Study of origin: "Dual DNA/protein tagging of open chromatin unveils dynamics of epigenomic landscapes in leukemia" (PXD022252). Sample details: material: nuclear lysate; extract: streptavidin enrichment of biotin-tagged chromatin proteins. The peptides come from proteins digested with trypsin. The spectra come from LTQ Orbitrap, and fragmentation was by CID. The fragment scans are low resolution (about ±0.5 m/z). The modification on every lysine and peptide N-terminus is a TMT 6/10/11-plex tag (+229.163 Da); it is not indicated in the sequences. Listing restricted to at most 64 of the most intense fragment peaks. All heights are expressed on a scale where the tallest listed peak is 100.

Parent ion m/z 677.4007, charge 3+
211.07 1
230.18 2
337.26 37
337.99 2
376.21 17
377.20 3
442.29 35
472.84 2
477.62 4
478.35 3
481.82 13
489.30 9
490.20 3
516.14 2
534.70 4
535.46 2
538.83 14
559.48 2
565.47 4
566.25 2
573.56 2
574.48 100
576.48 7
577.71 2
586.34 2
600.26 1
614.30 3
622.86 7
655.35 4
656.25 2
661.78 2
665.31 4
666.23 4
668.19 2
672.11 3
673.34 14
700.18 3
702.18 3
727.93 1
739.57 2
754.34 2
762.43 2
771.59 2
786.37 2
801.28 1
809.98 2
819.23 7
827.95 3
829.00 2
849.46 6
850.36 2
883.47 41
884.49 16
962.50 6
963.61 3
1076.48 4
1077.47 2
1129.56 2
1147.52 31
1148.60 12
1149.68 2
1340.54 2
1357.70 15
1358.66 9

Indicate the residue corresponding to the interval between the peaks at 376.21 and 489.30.
A gap of 113.09 fits leucine or isoleucine (L/I), residue mass 113.08.

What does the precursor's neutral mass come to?
Result 2029.180 Da; calc: (m/z − 1.00728) × 3.

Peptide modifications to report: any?
No, there is none to report.

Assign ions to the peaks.
376.21: y1 +K; 489.30: y2 +I; 576.48: y3 +S; 673.34: y4 +P; 337.26: y4^2; 883.47: y6 +PL; 442.29: y6^2; 477.62: y7^2 +A; 534.70: y8^2 +N; 665.31: y10^2 +FL; 702.18: b4; 849.46: b5 +F; 962.50: b6 +L; 481.82: b6^2; 1076.48: b7 +N; 538.83: b7^2; 1147.52: b8 +A; 574.48: b8^2; 622.86: b9^2 +P; 1357.70: b10 +L; 827.95: b13^2 +PSI; 655.35: y4-H2O; 1129.56: b8-H2O; 565.47: b8-H2O^2; 377.20: y1+i; 490.20: y2+i; 656.25: y4-H2O+i; 850.36: b5+i; 884.49: y6+i; 963.61: b6+i; 1077.47: b7+i; 1148.60: b8+i; 1358.66: b10+i

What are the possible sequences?
LTEEFLNAPLPSIK
Confidence: 0.99

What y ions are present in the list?
y1, y2, y3, y4, y6, y7, y8 and y10.

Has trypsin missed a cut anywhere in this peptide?
No missed sites.